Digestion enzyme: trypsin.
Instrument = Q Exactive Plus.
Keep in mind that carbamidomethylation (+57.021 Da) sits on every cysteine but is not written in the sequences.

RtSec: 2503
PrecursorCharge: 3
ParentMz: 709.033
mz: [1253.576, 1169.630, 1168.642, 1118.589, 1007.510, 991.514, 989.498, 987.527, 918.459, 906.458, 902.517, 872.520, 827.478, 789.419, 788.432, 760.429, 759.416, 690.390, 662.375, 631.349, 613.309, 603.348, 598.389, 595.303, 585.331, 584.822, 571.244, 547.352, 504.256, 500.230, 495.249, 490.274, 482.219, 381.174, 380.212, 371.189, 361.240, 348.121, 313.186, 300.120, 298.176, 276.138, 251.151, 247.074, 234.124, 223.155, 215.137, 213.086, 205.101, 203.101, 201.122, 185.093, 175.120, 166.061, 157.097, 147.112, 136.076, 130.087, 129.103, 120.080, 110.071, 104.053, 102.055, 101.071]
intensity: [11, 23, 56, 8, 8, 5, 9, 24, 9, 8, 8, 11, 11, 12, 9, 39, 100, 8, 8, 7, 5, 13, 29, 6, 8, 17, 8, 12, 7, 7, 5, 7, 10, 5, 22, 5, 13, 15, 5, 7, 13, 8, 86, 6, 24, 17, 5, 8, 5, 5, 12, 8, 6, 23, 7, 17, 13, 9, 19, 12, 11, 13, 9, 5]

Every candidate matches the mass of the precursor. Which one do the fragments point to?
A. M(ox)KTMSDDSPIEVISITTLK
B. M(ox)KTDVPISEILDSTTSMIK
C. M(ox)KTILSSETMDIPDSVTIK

(C)
b and y ions that find a matching peak: 3 for A, 2 for B and 17 for C.

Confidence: firm, 99%
Identified fragments: {"147.112": "y1", "361.240": "y3", "547.352": "y5", "662.375": "y6", "759.416": "y7", "380.212": "y7++", "872.520": "y8", "987.527": "y9", "1118.589": "y10", "276.138": "b2", "490.274": "b4", "603.348": "b5", "690.390": "b6", "906.458": "b8", "1007.510": "b9", "504.256": "b9++", "1253.576": "b11", "129.103": "y1-H2O", "130.087": "y1-NH3", "313.186": "b3-CH4SO", "989.498": "b9-H2O", "495.249": "b9-H2O++", "300.120": "internal PDS", "348.121": "internal TMD", "102.055": "immonium E", "104.053": "immonium M"}